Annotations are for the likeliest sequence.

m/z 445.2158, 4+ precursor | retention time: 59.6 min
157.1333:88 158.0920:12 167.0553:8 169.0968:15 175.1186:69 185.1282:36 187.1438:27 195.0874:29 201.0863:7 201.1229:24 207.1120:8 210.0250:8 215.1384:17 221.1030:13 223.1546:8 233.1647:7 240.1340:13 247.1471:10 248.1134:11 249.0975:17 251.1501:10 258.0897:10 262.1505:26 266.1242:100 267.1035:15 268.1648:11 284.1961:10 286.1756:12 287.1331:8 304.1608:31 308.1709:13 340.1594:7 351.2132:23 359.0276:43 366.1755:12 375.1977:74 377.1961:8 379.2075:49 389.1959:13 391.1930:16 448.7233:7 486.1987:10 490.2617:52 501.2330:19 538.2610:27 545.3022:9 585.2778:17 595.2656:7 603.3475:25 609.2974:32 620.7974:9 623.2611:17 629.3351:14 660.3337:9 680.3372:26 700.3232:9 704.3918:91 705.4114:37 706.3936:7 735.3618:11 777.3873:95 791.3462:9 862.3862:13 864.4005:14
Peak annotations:
175.12	y(1)
304.16	y(2)
375.20	y(3)
538.26	y(4)
609.30	y(5)
680.34	y(6)
777.39	y(7)
389.20	y(7)²⁺
700.32	y(12)²⁺
266.12	b(3)
379.21	b(4)
735.36	b(7)
864.40	b(8)
501.23	b(9)²⁺
585.28	b(11)²⁺
620.80	b(12)²⁺
158.09	y(1)-NH3
287.13	y(2)-NH3
448.72	y(8)-H2O²⁺
248.11	b(3)-H2O
351.21	a(4)
169.10	internal PA
195.09	internal GH
201.09	internal AE
223.15	internal HL-CO
240.13	internal PAA
251.15	internal HL
258.09	internal PC[Carbamidomethyl]
308.17	internal GHL
366.18	internal VEH
486.20	internal PC[Carbamidomethyl]VE
623.26	internal PC[Carbamidomethyl]VEH
Best candidate: AGHLPC[Carbamidomethyl]VEHPAAYAER (prob. 99%)
Theoretical neutral mass: 1776.8366 Da
Precursor error: -1.4 ppm
Matched intensity: 54%
Backbone bonds with an ion: 11 of 15
Order not shown by the fragments: A1-H3, P5-V7

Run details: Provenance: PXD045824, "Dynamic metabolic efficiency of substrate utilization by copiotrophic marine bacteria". Species listed for the study: Alteromonas macleodii and Ruegeria pomeroyi DSS-3. Experimental condition: strain: DSS-3; material: cells; medium: acetate. The protease used was trypsin. The instrument was Orbitrap Fusion.